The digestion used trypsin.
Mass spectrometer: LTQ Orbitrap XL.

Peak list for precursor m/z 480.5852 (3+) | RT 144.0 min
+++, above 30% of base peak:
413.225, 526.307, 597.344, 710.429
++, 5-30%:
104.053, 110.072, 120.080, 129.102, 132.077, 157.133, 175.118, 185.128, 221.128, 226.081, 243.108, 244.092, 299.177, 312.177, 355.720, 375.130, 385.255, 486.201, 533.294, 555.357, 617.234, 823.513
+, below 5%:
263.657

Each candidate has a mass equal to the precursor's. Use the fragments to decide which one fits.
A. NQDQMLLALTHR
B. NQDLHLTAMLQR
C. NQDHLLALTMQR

Candidate A.

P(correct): 0.99
Assigned peaks:
| m/z | ion |
|---|---|
| 104.053 | immonium M |
| 110.072 | immonium H |
| 157.133 | internal-LA-28 |
| 175.118 | y1 |
| 185.128 | internal-LA |
| 226.081 | b2-17 |
| 243.108 | b2 |
| 244.092 | internal-QD |
| 263.657 | y4^2+ |
| 299.177 | y5^2+ |
| 312.177 | y2 |
| 355.720 | y6^2+ |
| 375.130 | internal-DQM |
| 413.225 | y3 |
| 526.307 | y4 |
| 533.294 | y9-17^2+ |
| 597.344 | y5 |
| 617.234 | b5 |
| 710.429 | y6 |
| 823.513 | y7 |